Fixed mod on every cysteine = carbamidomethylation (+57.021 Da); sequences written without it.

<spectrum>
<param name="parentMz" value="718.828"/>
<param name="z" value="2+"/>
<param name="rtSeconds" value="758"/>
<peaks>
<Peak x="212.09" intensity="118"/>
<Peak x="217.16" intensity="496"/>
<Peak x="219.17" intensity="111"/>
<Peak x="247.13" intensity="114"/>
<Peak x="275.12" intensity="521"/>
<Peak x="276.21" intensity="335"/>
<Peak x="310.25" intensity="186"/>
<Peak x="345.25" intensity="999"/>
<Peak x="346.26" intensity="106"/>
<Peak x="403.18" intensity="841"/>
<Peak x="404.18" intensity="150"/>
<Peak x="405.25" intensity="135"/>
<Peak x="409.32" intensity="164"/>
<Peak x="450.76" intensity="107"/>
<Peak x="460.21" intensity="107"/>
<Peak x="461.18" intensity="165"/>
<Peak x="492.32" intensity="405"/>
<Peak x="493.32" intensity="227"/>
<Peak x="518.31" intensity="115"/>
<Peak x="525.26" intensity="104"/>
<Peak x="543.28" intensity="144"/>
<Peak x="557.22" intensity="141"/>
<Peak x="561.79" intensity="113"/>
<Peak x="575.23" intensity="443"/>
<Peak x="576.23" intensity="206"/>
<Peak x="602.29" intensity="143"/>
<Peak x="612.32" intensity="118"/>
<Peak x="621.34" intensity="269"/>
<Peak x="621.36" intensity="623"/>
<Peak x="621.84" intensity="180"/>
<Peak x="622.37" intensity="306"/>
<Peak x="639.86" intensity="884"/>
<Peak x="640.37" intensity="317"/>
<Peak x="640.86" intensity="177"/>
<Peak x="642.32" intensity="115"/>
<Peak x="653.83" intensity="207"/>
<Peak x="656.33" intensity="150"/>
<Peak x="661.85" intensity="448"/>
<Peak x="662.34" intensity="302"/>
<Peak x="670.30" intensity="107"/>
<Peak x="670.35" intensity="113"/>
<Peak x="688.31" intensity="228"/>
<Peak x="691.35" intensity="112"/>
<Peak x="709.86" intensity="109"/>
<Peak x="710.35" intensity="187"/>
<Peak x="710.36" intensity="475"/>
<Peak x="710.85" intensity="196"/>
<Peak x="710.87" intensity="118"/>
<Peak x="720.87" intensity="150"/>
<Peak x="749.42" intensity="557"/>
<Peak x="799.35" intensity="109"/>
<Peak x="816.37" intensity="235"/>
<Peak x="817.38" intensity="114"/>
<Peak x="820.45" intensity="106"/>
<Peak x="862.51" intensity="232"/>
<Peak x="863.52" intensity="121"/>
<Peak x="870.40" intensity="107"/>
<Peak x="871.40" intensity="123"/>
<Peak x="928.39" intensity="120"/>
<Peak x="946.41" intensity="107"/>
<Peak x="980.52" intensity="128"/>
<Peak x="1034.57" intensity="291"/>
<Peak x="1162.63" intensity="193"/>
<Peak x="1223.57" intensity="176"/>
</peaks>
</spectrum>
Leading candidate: NCQGDLQEFKPT
Estimated probability: 99%
Also possible: none found
Chemical formula: C60H93N17O22S
Monoisotopic mass: 1435.6402 Da
Intensity explained: 52%
From protein: Long-chain-fatty-acid--CoA ligase 1 (FAA1, P30624)
Location: 348-359
Taxon: Saccharomyces cerevisiae
Precursor neutral mass: 1435.641 Da
Peak identities: 217.16 y2 | 247.13 a2 | 275.12 b2 | 345.25 y3 | 403.18 b3 | 404.18 b3 isotope | 460.21 b4 | 492.32 y4 | 557.22 b5-H2O | 575.23 b5 | 576.23 b5 isotope | 621.36 y5 | 661.85 y11++ | 670.35 b6-H2O | 688.31 b6 | 709.86 p-H2O++ | 749.42 y6 | 799.35 b7-NH3 | 816.37 b7 | 817.38 b7 isotope | 862.51 y7 | 863.52 y7 isotope | 928.39 b8-NH3 | 1034.57 y9 | 1162.63 y10

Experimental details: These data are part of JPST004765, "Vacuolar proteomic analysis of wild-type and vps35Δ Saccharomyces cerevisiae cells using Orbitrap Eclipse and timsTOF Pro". Taxonomy: Saccharomyces cerevisiae. Sample details: strain: BY4741; material: isolated vacuoles; genotype: wild type; time: stationary phase. Proteolysis was carried out with trypsin. The fragment scans are low resolution (about ±0.5 m/z).